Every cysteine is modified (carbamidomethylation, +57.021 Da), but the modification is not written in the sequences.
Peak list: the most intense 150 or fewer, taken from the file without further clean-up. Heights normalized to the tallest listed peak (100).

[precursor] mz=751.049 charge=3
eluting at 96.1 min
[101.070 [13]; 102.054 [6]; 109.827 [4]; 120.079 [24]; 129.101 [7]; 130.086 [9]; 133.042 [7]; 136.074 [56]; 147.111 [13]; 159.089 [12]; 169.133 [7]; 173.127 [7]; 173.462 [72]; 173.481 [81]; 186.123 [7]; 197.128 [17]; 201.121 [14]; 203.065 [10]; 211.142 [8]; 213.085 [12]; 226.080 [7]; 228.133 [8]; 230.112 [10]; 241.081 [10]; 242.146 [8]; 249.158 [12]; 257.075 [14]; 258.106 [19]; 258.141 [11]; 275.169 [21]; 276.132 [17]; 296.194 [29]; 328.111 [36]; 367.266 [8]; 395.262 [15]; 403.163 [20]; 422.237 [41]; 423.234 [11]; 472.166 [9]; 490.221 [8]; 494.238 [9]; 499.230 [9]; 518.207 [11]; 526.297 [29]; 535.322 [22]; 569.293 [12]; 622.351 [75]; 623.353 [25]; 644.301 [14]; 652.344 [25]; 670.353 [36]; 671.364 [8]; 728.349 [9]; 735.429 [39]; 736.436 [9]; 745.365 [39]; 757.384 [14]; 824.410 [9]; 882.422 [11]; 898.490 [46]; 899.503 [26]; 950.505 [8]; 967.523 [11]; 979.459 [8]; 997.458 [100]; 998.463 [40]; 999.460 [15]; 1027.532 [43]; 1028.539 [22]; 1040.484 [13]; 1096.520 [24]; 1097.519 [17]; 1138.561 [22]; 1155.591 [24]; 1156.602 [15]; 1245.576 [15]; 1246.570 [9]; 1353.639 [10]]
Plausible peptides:
  VPVVMGSPDDVQEYISIFQK | firm, 98%
Matched intensity: 70%
Bonds covered: 16 of 19
Source protein: Fructose-1,6-bisphosphatase 1 (ROHU_004154, A0A498NQC6)
Position in protein: 315-334
Neutral mass: 2250.125 Da
Fragment assignments: 147.111 y1; 275.169 y2; 422.237 y3; 535.322 y4; 622.351 y5; 735.429 y6; 898.490 y7; 1027.532 y8; 1155.591 y9; 197.128 b2; 296.194 b3; 395.262 b4; 526.297 b5; 670.353 b7; 882.422 b9; 997.458 b10; 1096.520 b11; 1353.639 b13; 129.101 y1-18; 130.086 y1-17; 258.141 y2-17; 1138.561 y9-17; 569.293 y9-18(2+); 652.344 b7-18; 979.459 b10-18; 169.133 a2; 367.266 a4; 745.365 parent-17(3+); 173.127 internal-IS-28; 201.121 internal-IS; 213.085 internal-PD; 228.133 internal-VQ; 230.112 internal-QE-28; 258.106 internal-QE; 276.132 internal-FQ; 328.111 internal-PDD; 101.070 Imm-Q; 102.054 Imm-E; 120.079 Imm-F; 136.074 Imm-Y; 623.353 y5+i; 736.436 y6+i; 998.463 b10+i; 999.460 b10+2i; 1028.539 y8+i; 1097.519 b11+i; 1156.602 y9+i

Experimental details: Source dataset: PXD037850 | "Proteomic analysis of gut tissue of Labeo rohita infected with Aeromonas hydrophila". The sample material stems from Labeo rohita. Proteomic comparison of intestine tissue of Labeo rohita (rohu) infected with Aeromonas hydrophila versus PBS-injected controls, sampled 48 hours after challenge. Label-free discovery proteomics on four pooled samples per group, with targeted SRM validation. Digestion was done with trypsin. Fragmentation: HCD; instrument: Orbitrap Fusion.